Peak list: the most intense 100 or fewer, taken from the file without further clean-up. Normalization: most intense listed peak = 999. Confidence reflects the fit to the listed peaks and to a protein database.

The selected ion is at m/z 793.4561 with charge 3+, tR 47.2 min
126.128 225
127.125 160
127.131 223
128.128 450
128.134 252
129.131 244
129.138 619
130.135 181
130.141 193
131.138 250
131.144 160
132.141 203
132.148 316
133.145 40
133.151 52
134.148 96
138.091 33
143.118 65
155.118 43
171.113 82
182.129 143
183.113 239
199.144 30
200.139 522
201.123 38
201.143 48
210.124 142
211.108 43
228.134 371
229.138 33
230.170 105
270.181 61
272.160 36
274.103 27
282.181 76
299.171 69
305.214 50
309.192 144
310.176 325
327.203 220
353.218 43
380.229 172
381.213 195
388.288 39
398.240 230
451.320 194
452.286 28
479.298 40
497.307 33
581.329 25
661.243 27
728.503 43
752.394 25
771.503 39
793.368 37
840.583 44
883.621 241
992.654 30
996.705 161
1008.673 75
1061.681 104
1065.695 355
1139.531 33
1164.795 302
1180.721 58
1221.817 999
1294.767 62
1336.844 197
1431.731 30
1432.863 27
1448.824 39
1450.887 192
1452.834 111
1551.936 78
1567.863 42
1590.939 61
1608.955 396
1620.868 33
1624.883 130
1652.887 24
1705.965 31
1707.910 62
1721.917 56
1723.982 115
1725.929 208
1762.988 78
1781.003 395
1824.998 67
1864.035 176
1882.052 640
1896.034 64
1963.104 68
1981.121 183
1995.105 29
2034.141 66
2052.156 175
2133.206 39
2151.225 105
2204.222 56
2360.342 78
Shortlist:
- QVVAVTGDGTNDGPALK(tmtpro)K(tmtpro) | 99%
Molecular formula: C91[13C]14H178N24[15N]4O33
Calculated monoisotopic mass: 2377.3462 Da
Explained intensity: 83%
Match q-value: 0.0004
Neutral mass: 2377.346 Da
Stretches of unproven order: Q1-V2, P14-A15
Annotated peaks: reporter ion 126.128; reporter ion 127.125; reporter ion 127.131; reporter ion 128.128; reporter ion 128.134; reporter ion 129.131; reporter ion 129.138; reporter ion 130.135; reporter ion 130.141; reporter ion 131.138; reporter ion 131.144; reporter ion 132.141; reporter ion 132.148; reporter ion 133.145; reporter ion 133.151; reporter ion 134.148; VA-CO internal 143.118; VA internal 171.113; VT-H2O internal 183.113; VV internal 199.144; a2 200.139; VT internal 201.123; a2 isotope 201.143; b2-H2O 210.124; b2-NH3 211.108; b2 228.134; b2 isotope 229.138; VVA internal 270.181; AVT internal 272.160; TGD internal 274.103; PAL internal 282.181; cleaved tag 305.214; b3-H2O 309.192; b3-NH3 310.176; b3 327.203; b4-H2O 380.229; b4-NH3 381.213; b4 398.240; y1 451.320; b5-H2O 479.298; b5 497.307; b6-NH3 581.329; b8-H2O 752.394; y2 883.621; y3 996.705; b12-H2O 1139.531; y5 1164.795; y6 1221.817; y7 1336.844; y8-H2O 1432.863; y8 1450.887; y9 1551.936; y10-H2O 1590.939; y10 1608.955; y11-H2O 1705.965; y11 1723.982; y12-H2O 1762.988; y12 1781.003; y13-H2O 1864.035; y13 1882.052; y14-H2O 1963.104; y14 1981.121; y15-H2O 2034.141; y15 2052.156; y16-H2O 2133.206; y16 2151.225

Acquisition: This sample is of Rattus norvegicus origin. The digesting enzyme was trypsin. Mass spectrometer used: Q Exactive HF.